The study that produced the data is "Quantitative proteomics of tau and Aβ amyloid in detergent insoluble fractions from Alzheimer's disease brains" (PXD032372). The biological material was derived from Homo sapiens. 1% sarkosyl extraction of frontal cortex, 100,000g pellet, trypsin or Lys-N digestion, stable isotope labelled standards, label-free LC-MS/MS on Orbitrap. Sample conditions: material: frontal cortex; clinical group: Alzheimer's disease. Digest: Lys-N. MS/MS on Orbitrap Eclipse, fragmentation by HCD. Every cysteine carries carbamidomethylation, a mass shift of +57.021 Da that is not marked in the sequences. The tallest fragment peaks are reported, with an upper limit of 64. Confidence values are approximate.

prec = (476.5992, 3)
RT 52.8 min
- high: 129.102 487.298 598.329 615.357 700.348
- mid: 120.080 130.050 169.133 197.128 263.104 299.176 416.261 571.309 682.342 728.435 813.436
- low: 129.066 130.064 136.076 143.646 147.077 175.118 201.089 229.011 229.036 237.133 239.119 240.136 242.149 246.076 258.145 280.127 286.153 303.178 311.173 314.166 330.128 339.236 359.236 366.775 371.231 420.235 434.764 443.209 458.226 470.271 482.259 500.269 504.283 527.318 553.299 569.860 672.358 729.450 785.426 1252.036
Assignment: KEIEAEIQALRQ, probability 99%
Mass error: -1.6 ppm
Matched intensity: 67%
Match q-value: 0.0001
Source protein: Neurofilament medium polypeptide (NEFM, P07197)
Neutral mass: 1426.776 Da
Fragment assignments:
m/z 129.066: y1-H2O
m/z 130.050: y1-NH3
m/z 147.077: y1
m/z 201.089: internal EA
m/z 240.136: b2-H2O
m/z 242.149: internal IQ
m/z 258.145: b2
m/z 303.178: y2
m/z 330.128: internal EAE
m/z 371.231: b3
m/z 416.261: y3
m/z 420.235: y7-H2O²⁺
m/z 470.271: y4-NH3
m/z 482.259: b4-H2O
m/z 487.298: y4
m/z 500.269: b4
m/z 553.299: b5-H2O
m/z 571.309: b5
m/z 598.329: y5-NH3
m/z 615.357: y5
m/z 672.358: a6
m/z 682.342: b6-H2O
m/z 700.348: b6
m/z 728.435: y6
m/z 813.436: b7